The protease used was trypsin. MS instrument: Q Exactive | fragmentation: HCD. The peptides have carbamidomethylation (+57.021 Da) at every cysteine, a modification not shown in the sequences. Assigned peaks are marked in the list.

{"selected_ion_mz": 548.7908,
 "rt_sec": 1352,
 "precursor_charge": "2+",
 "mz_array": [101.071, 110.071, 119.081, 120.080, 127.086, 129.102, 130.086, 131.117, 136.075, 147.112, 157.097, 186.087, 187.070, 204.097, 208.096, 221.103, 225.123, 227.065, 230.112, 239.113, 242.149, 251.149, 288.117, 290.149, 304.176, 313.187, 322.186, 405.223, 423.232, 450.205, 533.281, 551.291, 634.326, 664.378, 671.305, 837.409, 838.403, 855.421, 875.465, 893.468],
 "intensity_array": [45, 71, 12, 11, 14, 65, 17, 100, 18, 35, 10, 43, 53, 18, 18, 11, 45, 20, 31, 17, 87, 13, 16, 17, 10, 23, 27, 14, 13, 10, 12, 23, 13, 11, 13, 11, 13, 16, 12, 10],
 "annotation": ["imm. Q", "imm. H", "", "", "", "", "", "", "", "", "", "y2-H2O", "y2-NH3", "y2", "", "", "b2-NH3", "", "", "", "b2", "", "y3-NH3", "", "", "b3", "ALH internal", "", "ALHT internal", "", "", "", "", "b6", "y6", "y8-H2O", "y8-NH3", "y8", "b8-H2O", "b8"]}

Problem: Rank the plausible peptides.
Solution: {"LQALHTQTQG": "confident"}

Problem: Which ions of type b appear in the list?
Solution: b2, b3, b6 and b8.

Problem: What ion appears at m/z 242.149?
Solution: m/z 242.149 is labelled b2, which refers to the first 2 residues (LQ), charge 1+.